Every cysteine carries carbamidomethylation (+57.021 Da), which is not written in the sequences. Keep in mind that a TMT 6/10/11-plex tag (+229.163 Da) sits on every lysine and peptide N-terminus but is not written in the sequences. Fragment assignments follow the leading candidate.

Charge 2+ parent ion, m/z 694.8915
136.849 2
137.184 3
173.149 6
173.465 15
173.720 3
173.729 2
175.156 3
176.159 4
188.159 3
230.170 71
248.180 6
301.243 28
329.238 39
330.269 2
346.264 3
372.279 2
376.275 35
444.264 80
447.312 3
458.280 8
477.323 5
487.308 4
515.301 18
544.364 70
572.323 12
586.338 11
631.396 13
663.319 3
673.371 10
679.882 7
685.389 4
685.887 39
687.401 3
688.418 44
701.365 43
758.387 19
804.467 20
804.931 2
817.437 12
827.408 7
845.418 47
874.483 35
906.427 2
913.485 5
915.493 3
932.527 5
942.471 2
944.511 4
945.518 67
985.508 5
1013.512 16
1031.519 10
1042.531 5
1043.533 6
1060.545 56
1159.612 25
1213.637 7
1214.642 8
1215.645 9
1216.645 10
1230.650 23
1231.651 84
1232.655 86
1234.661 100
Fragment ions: 376.275 -> y1 +K, 447.312 -> y2 +A, 544.364 -> y3 +P, 631.396 -> y4 +S, 688.418 -> y5 +G, 874.483 -> y7 +GE, 945.518 -> y8 +A, 1060.545 -> y9 +D, 329.238 -> b1 +V, 444.264 -> b2 +D, 515.301 -> b3 +A, 572.323 -> b4 +G, 701.365 -> b5 +E, 758.387 -> b6 +G, 845.418 -> b7 +S, 942.471 -> b8 +P, 1013.512 -> b9 +A, 1042.531 -> y9-H2O, 827.408 -> b7-H2O, 301.243 -> a1, 487.308 -> a3, 673.371 -> a5, 985.508 -> a9, 685.887 -> p-H2O++, 230.170 -> tag ion, 1043.533 -> y9-H2O iso1
Rank 1: VDAGEGSPAK, 99%
Modifications: only the fixed ones | Matched intensity: 60% | Bond coverage: 9 of 9 | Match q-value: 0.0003 | Neutral mass: 1387.768 Da | Residues whose order the peaks leave open: none
Probable co-eluting peptide: VEQPTETK [z=2] - 458.280 -> b2, 477.323 -> y2, 586.338 -> b3, 804.467 -> y5, 913.485 -> b6, 932.527 -> y6

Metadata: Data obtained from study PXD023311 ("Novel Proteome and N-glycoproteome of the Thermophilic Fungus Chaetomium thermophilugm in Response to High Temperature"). The sample was sourced from Thermochaetoides thermophila. Conditions of this sample: strain: CGMCC 3.17990; material: mycelium; medium: CCM medium; time: 3 days growth; temperature: 30, 50 and 55 °C mixed in one TMT set; fraction: 7. Enzymatic digestion was performed using trypsin. Spectra were recorded on Q Exactive Plus using HCD fragmentation.